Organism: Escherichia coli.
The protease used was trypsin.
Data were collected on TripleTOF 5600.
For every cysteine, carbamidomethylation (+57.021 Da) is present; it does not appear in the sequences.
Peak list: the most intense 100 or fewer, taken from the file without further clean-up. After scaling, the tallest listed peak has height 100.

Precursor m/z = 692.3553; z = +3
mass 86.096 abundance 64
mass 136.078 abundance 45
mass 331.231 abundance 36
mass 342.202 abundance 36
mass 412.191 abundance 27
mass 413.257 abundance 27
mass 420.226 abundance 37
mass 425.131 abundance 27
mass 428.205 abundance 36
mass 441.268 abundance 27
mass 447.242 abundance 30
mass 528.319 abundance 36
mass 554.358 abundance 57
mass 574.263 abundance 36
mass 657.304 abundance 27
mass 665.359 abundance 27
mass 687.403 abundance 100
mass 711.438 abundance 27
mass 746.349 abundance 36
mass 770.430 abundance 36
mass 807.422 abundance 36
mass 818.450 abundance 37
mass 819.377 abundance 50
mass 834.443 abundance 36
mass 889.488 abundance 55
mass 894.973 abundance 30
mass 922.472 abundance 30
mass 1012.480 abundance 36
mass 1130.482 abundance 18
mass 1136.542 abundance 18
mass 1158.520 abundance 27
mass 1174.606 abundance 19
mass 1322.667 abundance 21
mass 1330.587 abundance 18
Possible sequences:
* IEVVIANNDAM(+15.99)AMGAVEALK 85%
Modifications: oxidation on M11 | Molecular formula: C88H151N23O30S2 | Share of listed intensity explained: 34% | Bonds covered: 7 of 19 | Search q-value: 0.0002 | Source protein: D-galactose/methyl-galactoside binding periplasmic protein MglB (mglB, P0AEE5) | Residues: 227-246 | Taxon: Escherichia coli
Peak annotations: 86.096 = imm L/I, 331.231 = y3, 342.202 = b3, 441.268 = b4, 554.358 = b5, 687.403 = y7, 818.450 = y8, 889.488 = y9